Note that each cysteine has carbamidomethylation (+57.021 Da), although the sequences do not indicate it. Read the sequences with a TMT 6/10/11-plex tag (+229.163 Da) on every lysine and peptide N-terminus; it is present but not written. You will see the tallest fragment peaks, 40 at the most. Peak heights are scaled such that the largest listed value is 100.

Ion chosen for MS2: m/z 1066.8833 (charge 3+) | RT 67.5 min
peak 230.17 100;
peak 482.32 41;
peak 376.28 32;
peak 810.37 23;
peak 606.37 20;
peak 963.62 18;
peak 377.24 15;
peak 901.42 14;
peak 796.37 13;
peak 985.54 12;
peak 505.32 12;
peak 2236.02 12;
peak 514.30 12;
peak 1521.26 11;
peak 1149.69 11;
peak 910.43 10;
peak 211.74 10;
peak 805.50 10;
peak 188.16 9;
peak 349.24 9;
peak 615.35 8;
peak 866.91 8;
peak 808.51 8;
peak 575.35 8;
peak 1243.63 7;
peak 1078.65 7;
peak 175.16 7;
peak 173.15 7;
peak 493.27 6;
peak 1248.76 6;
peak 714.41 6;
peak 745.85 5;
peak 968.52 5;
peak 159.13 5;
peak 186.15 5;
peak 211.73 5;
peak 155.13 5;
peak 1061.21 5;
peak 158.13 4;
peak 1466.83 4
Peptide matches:
#1 FHTVRDEECSELSMVADKTEK 99%
PTMs: only the fixed ones | Calculated monoisotopic mass: 3197.6305 Da | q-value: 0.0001 | Residues whose order the peaks leave open: R5-D6, C9-S10
Peak annotations:
peak 230.17 100 (whole tag);
peak 482.32 41 (y4 2+);
peak 376.28 32 (y1);
peak 810.37 23 (b11 2+);
peak 606.37 20 (y3);
peak 963.62 18 (y4);
peak 377.24 15 (b1);
peak 901.42 14 (b13-H2O 2+);
peak 796.37 13 (unassigned);
peak 985.54 12 (b6);
peak 505.32 12 (y2);
peak 2236.02 12 (b17);
peak 514.30 12 (b2);
peak 1521.26 11 (unassigned);
peak 1149.69 11 (y6);
peak 910.43 10 (b13 2+);
peak 211.74 10 (unassigned);
peak 805.50 10 (unassigned);
peak 188.16 9 (unassigned);
peak 349.24 9 (a1);
peak 615.35 8 (b3);
peak 866.91 8 (b12 2+);
peak 808.51 8 (unassigned);
peak 575.35 8 (y6 2+);
peak 1243.63 7 (b8);
peak 1078.65 7 (y5);
peak 175.16 7 (unassigned);
peak 173.15 7 (unassigned);
peak 493.27 6 (b6 2+);
peak 1248.76 6 (y7);
peak 714.41 6 (b4);
peak 745.85 5 (b10 2+);
peak 968.52 5 (b6-NH3);
peak 159.13 5 (unassigned);
peak 186.15 5 (unassigned);
peak 211.73 5 (unassigned);
peak 155.13 5 (unassigned);
peak 1061.21 5 (prec-NH3 3+);
peak 158.13 4 (unassigned);
peak 1466.83 4 (y9)

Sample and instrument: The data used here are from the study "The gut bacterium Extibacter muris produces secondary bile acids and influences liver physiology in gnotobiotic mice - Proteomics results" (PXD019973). The sample comes from Mus musculus. Mice were colonized from birth with the minimal microbiota Oligo-MM with or without Extibacter muris and fed a low-fat or high-fat diet for eight weeks. Liver proteomes were measured by TMT-labelled untargeted proteomics to assess the effect of E. muris colonization. Experimental condition: material: liver. Proteolysis was carried out with trypsin. Source instrument: Q Exactive HF.